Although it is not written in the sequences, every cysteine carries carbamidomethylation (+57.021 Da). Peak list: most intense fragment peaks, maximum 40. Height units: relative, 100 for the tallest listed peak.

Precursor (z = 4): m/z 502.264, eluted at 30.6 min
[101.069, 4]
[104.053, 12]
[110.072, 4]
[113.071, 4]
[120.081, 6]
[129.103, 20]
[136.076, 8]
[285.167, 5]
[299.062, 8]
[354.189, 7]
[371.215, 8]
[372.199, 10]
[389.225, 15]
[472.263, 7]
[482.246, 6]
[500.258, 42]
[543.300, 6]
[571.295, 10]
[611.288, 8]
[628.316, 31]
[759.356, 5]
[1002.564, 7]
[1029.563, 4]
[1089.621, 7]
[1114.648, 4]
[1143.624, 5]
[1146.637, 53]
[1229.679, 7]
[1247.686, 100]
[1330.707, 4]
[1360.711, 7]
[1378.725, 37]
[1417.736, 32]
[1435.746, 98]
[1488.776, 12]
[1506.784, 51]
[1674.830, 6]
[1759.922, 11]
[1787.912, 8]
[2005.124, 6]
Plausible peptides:
1. RGASQAGMTGYGRPRQIIS [0.99]
Modifications: none | Molecular formula: C83H140N30O26S | Explained intensity: 86% | Bonds covered: 10 of 18 | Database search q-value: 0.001 | Precursor neutral mass: 2005.027 Da
Peak labels:
[101.069, 4] (?)
[104.053, 12] (immonium M)
[110.072, 4] (?)
[113.071, 4] (?)
[120.081, 6] (?)
[129.103, 20] (?)
[136.076, 8] (immonium Y)
[285.167, 5] (b3)
[299.062, 8] (?)
[354.189, 7] (b4-H2O)
[371.215, 8] (?)
[372.199, 10] (b4)
[389.225, 15] (?)
[472.263, 7] (a5)
[482.246, 6] (b5-H2O)
[500.258, 42] (b5)
[543.300, 6] (a6)
[571.295, 10] (b6)
[611.288, 8] (b7-NH3)
[628.316, 31] (b7)
[759.356, 5] (b8)
[1002.564, 7] (?)
[1029.563, 4] (?)
[1089.621, 7] (y9)
[1114.648, 4] (?)
[1143.624, 5] (?)
[1146.637, 53] (y10)
[1229.679, 7] (y11-H2O)
[1247.686, 100] (y11)
[1330.707, 4] (?)
[1360.711, 7] (y12-H2O)
[1378.725, 37] (y12)
[1417.736, 32] (y13-H2O)
[1435.746, 98] (y13)
[1488.776, 12] (y14-H2O)
[1506.784, 51] (y14)
[1674.830, 6] (b16)
[1759.922, 11] (a17)
[1787.912, 8] (b17)
[2005.124, 6] (?)

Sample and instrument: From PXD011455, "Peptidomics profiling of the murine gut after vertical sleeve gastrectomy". The biological source of the sample is Mus musculus. Conditions of this sample: extract: 80% acetonitrile supernatant, HLB solid phase extraction, reduced and alkylated peptides. Protease digestion: not performed. The data come from Q Exactive.